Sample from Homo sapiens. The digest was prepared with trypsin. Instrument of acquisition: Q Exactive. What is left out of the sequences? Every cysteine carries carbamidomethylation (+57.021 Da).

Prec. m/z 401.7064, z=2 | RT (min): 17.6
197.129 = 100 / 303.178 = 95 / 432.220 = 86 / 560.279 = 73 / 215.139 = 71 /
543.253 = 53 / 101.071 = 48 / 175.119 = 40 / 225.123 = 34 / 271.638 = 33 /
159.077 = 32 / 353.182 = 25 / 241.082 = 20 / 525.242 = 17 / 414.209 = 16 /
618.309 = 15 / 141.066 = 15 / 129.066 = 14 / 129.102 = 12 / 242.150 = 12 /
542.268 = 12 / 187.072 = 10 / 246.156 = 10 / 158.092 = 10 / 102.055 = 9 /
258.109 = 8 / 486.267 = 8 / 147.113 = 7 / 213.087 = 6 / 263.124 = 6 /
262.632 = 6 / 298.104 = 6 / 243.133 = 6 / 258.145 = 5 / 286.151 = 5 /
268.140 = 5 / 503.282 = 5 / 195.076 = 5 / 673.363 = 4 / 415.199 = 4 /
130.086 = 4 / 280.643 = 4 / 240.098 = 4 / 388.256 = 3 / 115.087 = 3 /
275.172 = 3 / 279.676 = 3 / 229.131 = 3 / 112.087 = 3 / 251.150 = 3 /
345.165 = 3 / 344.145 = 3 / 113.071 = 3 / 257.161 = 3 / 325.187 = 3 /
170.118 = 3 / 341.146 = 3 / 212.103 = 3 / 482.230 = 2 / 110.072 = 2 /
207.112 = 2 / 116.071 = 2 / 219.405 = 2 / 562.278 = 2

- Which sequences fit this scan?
  1. ELQEGAR (secure)

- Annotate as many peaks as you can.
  [(175.12, "y1"), (246.16, "y2"), (303.18, "y3"), (432.22, "y4"), (560.28, "y5"), (280.64, "y5++"), (673.36, "y6"), (243.13, "b2"), (158.09, "y1-NH3"), (229.13, "y2-NH3"), (286.15, "y3-NH3"), (414.21, "y4-H2O"), (542.27, "y5-H2O"), (543.25, "y5-NH3"), (271.64, "y5-H2O++"), (225.12, "b2-H2O"), (353.18, "b3-H2O"), (482.23, "b4-H2O"), (102.06, "a1"), (215.14, "a2"), (129.07, "int GA"), (159.08, "int EG-CO"), (187.07, "int EG"), (240.10, "int QE-H2O"), (242.15, "int LQ"), (258.11, "int QE"), (101.07, "Q immonium"), (112.09, "R-NH3 immonium")]

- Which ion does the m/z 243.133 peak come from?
  m/z 243.133 represents b2, namely the first 2 residues (EL), charge 1+.

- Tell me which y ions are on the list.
  y1, y2, y3, y4, y5 and y6.

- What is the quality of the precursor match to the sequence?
  Error in ppm: +0.2 (calculated m/z 401.7063).